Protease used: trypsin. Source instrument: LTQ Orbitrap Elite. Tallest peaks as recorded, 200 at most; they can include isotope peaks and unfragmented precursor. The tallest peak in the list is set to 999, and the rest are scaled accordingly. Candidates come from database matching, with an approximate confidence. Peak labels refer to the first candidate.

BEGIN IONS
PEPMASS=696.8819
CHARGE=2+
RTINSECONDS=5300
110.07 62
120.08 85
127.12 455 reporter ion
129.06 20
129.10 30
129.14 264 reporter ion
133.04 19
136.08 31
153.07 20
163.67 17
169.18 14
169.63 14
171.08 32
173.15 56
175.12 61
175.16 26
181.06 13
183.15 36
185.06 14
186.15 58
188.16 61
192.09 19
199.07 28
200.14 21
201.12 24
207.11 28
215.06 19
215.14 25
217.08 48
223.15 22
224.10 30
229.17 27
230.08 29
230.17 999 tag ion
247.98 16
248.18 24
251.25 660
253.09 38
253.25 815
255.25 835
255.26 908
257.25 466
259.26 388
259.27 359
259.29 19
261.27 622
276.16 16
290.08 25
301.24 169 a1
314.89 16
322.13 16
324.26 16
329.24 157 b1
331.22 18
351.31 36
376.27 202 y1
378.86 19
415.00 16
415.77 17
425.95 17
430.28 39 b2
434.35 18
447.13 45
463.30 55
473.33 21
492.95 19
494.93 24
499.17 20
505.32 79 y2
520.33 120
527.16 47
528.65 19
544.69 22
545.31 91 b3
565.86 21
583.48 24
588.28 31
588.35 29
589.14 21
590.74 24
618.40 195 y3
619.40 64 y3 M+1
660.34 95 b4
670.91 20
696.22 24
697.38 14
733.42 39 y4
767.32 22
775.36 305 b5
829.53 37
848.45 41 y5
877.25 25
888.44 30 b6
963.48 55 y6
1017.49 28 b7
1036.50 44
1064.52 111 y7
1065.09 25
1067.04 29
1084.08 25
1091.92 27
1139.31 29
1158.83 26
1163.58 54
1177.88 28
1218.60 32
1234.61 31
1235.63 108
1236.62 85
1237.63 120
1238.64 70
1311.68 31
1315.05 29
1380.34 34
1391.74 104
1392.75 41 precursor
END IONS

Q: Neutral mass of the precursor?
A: 1391.749 Da, i.e. (m/z − 1.00728) × 2.

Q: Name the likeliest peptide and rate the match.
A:
* [TMT6plex]-VTDDDIEK[TMT6plex], probability 0.99

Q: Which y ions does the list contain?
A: y1, y2, y3, y4, y5, y6 and y7.